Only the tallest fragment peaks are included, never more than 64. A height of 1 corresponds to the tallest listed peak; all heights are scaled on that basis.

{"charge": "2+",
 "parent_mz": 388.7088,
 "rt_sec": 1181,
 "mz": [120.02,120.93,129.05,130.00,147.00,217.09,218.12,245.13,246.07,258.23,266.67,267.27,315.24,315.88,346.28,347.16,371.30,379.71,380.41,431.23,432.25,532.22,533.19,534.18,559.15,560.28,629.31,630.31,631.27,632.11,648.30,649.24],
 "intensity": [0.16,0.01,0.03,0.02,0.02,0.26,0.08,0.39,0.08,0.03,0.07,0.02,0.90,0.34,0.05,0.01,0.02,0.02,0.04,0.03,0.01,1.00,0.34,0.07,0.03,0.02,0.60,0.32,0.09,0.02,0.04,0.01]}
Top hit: KNNMAAK
Probability: 60%
Neutral mass: 775.403 Da
Assigned peaks: 147.00 = y1; 648.30 = y6; 559.15 = b5; 315.88 = b6^2; 129.05 = y1-H2O; 379.71 = prec-H2O^2; 649.24 = y6+i

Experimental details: Sample species: Homo sapiens. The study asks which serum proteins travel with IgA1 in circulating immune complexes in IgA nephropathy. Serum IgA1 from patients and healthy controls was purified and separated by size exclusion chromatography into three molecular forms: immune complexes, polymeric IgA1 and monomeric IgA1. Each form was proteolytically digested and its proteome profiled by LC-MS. Proteins were proteolysed with trypsin. The instrument used was LTQ Orbitrap Velos. Fragment tolerance: 0.5 m/z.